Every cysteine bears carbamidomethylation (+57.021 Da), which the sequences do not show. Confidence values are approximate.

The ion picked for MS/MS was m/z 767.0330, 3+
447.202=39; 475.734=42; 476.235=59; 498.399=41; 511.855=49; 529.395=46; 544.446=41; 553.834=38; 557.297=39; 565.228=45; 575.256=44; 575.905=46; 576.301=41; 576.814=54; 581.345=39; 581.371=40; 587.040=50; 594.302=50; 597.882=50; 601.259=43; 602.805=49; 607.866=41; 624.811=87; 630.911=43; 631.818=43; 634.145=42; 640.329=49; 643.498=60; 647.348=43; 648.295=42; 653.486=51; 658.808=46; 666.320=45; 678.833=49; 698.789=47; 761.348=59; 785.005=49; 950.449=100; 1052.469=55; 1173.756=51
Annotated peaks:
950.449 → y9
475.734 → y9²⁺
575.256 → b5
1052.469 → b9
761.348 → prec-NH3³⁺
Sequence: GEM[Oxidation]LQYTVNPSIPASTFNADK
Est. probability: 0.60

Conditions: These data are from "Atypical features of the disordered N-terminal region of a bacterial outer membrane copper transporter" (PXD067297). This one is from Caulobacter vibrioides NA1000. Conditions of this sample: strain: NA1000; medium: PYE. Peptides were produced with trypsin as the protease. Instrument of acquisition: timsTOF Pro.